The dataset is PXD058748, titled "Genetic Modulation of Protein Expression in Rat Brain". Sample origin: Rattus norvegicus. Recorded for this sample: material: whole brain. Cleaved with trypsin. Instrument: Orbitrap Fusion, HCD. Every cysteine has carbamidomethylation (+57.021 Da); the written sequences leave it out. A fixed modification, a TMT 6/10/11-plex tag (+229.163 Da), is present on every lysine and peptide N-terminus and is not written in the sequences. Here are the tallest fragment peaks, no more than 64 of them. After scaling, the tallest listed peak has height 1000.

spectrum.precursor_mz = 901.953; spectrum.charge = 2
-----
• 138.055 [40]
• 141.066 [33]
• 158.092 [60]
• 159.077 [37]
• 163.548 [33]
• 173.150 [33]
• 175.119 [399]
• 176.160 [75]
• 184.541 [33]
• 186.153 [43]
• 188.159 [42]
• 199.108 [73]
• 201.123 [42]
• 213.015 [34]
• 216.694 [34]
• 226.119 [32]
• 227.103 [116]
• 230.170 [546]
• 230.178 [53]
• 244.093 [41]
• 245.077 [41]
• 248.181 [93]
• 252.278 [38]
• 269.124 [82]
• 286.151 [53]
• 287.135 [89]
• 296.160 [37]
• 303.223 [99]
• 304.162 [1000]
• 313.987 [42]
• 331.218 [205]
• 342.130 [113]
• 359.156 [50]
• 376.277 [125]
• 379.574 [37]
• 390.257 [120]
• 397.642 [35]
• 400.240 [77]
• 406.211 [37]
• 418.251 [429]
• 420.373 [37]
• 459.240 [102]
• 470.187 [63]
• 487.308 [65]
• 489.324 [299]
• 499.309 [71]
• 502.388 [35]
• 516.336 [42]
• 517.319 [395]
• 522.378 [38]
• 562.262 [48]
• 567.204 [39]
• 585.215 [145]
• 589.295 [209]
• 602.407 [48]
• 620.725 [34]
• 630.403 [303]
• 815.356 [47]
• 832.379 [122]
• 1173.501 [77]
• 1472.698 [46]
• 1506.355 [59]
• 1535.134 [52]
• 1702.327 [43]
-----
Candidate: TSVLPEDQDVADER (confidence 99%)
Formula: C72[13C]4H124N19[15N]O30
Explained intensity: 75%
Cleavages seen: 8 of 13
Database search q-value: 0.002
Source protein: Phospholipid-transporting ATPase ABCA3 (Abca3, A0A0G2K1Q8)
Species: Rattus norvegicus
Fragment annotation:
- y1-NH3, 158.092
- y1, 175.119
- int PE-CO, 199.108
- int PE, 227.103
- tag ion, 230.170
- int DQ, 244.093
- int ED, 245.077
- y2-H2O, 286.151
- y2-NH3, 287.135
- a1, 303.223
- y2, 304.162
- b1, 331.218
- int PED, 342.130
- a2, 390.257
- b2-H2O, 400.240
- b2, 418.251
- int PEDQ, 470.187
- a3, 489.324
- b3-H2O, 499.309
- b3, 517.319
- int PEDQD, 585.215
- y5, 589.295
- a4, 602.407
- b4, 630.403
- y7-NH3, 815.356
- y7, 832.379
- y10, 1173.501
- y13, 1472.698